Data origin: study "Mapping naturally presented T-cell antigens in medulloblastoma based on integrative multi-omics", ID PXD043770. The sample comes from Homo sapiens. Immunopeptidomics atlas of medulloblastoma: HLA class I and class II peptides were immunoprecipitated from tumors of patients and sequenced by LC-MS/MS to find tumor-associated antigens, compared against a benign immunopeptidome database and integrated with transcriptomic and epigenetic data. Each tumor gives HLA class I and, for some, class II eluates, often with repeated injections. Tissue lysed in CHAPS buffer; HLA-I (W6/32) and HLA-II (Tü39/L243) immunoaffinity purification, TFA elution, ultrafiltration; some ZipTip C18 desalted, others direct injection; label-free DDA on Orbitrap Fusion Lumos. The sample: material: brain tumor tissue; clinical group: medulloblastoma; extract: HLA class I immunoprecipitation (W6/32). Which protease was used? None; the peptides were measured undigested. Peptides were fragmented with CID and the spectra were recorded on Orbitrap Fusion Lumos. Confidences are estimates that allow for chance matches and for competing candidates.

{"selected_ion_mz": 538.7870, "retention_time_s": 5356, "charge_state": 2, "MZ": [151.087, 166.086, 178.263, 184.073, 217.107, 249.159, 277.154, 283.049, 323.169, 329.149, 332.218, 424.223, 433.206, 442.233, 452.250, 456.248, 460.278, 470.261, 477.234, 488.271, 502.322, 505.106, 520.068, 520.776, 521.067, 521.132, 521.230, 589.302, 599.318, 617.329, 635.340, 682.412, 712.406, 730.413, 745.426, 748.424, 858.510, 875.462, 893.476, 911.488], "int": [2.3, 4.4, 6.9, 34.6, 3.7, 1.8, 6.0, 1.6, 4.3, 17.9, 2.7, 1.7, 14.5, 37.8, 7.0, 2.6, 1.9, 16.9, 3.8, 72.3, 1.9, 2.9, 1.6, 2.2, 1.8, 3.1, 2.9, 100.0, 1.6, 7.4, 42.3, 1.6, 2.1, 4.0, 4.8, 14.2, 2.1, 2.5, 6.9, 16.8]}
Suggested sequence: VTSTVFLYF 99%
Formula: C54H77N9O14
Calculated monoisotopic mass: 1075.5590 Da
Mass error: +0.4 ppm
Intensity explained: 75%
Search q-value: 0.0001
From protein: Protein lifeguard 4 (TMBIM4, Q9HC24)
Location: 51-59
Taxon: Homo sapiens
Order not shown by the fragments: V1-V5
Ion assignments: 166.086 y1, 329.149 y2, 442.233 y3, 589.302 y4, 488.271 b5, 635.340 b6, 748.424 b7, 911.488 b8, 424.223 y3-18, 470.261 b5-18, 617.329 b6-18, 730.413 b7-18, 893.476 b8-18, 460.278 a5, 249.159 internal-LY-28, 277.154 internal-LY